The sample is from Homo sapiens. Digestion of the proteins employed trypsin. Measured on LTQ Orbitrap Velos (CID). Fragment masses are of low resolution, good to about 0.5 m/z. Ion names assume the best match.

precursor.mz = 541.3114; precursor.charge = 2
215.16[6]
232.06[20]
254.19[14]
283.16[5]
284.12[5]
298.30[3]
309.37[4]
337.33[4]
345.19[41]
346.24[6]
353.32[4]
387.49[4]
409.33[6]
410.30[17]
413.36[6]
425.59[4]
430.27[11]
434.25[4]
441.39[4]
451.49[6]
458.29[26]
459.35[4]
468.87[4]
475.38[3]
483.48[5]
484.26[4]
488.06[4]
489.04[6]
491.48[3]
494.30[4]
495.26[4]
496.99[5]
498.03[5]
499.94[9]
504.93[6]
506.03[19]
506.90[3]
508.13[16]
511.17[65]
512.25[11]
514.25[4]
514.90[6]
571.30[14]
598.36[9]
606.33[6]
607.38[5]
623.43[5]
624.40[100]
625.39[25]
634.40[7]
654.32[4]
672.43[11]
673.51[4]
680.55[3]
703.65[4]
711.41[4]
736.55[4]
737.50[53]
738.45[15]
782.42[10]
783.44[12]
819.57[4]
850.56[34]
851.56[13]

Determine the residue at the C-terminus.
R, arginine.

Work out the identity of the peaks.
410.30  y(3) +TQR(+6.02)
511.17  y(4) +T
624.40  y(5) +L
737.50  y(6) +I
850.56  y(7) +L
506.03  y(8)²⁺ +C(+57.02)
232.06  b(2) +AC(+57.02)
345.19  b(3) +L
458.29  b(4) +I
571.30  b(5) +L
672.43  b(6) +T
494.30  y(4)-NH3
606.33  y(5)-H2O
654.32  b(6)-H2O
430.27  a(4)
459.35  b(4) iso1
512.25  y(4) iso1
625.39  y(5) iso1
673.51  b(6) iso1
738.45  y(6) iso1
851.56  y(7) iso1

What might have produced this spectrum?
AC(+57.02)LILTTQR(+6.02)
Est. probability: 99%

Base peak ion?
mz=624.40; ion=y(5); description=the last 5 residues (LTTQR), charge 1+